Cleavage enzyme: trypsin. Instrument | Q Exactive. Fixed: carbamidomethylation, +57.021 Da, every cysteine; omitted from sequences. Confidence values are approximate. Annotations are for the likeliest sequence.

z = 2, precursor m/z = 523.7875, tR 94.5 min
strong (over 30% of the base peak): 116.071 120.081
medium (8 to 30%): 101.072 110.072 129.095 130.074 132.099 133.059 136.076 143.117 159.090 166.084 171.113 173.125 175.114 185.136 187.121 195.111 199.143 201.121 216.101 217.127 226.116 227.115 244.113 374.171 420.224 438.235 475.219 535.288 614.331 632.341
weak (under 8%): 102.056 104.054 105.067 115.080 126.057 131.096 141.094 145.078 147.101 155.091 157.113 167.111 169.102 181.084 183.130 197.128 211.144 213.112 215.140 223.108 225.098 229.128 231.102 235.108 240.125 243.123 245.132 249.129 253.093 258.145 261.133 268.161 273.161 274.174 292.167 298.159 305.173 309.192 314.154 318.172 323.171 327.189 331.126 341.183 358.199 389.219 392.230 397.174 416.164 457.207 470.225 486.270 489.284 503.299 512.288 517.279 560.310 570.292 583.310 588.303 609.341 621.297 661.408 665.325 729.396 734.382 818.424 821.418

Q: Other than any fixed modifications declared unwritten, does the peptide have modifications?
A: No, there is none to report.

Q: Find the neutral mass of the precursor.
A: The neutral mass is 1045.560 Da, from (m/z − 1.00728) × 2.

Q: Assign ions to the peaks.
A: 101.072 (immonium Q), 116.071 (y1), 120.081 (immonium F), 143.117 (a2), 171.113 (b2), 292.167 (int PPP), 323.171 (y3-H2O), 341.183 (y3), 389.219 (int PPPP), 420.224 (y4-H2O), 438.235 (y4), 486.270 (int PPPPP), 512.288 (b5), 517.279 (int PPPPQ), 535.288 (y5), 609.341 (b6), 614.331 (int PPPPPQ), 632.341 (y6), 729.396 (y7)

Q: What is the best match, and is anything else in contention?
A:
1) GIFPPPPPQP, probability 99%

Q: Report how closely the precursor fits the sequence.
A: theoretical_mz=523.7871; error=+0.7 ppm.